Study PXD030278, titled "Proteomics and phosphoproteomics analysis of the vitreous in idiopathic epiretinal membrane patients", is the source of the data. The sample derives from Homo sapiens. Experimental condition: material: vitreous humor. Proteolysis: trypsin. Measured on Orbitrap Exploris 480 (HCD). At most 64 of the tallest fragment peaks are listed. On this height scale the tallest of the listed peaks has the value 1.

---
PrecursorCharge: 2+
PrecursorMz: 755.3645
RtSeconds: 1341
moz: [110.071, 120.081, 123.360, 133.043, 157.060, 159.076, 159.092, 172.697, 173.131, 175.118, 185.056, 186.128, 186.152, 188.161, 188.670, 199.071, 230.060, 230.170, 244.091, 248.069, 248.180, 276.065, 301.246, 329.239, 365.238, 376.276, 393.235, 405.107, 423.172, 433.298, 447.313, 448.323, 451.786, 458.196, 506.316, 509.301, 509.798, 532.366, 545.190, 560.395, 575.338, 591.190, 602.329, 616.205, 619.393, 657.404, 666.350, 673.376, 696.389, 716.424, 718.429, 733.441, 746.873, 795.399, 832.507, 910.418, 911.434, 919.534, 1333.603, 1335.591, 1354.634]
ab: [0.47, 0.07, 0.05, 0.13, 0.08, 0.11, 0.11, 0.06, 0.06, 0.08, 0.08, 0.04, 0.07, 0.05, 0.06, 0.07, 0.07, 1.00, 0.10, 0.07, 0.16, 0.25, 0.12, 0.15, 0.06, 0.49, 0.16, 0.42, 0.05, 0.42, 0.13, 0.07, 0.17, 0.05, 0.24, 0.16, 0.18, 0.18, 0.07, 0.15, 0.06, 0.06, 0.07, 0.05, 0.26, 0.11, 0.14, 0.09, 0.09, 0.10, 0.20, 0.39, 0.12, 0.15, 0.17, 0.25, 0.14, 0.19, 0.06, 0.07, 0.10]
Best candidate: C(cam)DEWSVNSVGK(tmt) (very high, 99%)
Modified residues: carbamidomethylation on C1 and a TMT 6/10/11-plex tag on K11; Chemical formula: C61[13C]4H101N16[15N]O22S; Precursor mass error: +0.8 ppm; Bonds covered: 9 of 10; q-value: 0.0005; Precursor neutral mass: 1508.714 Da; Order not shown by the fragments: C1-D2
Peak identities: a1+ (133.043); W immonium (159.092); cleaved tag (230.170); a2+ (248.069); b2+ (276.065); y1+ (376.276); b3+ (405.107); y2+ (433.298); y3+ (532.366); b4+ (591.190); y4+ (619.393); y10-H2O++ (666.350); y5+ (733.441); y6+ (832.507); y7+ (919.534)